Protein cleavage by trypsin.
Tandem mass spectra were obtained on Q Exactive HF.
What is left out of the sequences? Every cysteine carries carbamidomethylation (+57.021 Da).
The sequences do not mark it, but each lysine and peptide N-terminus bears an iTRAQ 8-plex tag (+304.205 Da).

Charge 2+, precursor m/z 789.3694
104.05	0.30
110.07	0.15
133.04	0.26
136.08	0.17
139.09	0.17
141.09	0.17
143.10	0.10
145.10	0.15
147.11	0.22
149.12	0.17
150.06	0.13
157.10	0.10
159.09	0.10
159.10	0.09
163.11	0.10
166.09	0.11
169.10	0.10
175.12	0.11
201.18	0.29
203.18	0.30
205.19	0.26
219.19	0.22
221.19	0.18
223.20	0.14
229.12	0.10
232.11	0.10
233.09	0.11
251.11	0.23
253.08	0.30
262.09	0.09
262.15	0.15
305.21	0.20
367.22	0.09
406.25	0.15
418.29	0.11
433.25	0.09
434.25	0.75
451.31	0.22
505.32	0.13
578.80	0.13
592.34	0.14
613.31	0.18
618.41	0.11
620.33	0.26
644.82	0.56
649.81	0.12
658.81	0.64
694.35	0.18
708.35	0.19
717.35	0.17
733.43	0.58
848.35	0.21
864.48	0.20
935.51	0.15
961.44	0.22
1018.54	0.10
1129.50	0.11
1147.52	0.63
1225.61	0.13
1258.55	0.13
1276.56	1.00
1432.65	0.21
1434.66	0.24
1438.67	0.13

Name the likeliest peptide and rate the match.
- TVLDMATCMTM [99%]

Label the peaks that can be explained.
104.05 [immonium M], 133.04 [immonium C(cam)], 150.06 [y1], 233.09 [y2-H2O], 251.11 [y2], 305.21 [cleaved tag], 406.25 [b1], 505.32 [b2], 618.41 [b3], 733.43 [b4], 864.48 [b5], 935.51 [b6], 1018.54 [b7-H2O]

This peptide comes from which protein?
FAD-binding PCMH-type domain-containing protein (C7M84_017304, A0A3R7PZQ0), residues 1093 to 1103 (shared; other genes: 1).

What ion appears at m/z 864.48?
The ion at m/z 864.48 is b5, corresponding to the first 5 residues (TVLDM), charge 1+.

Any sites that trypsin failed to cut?
Missed sites: 0.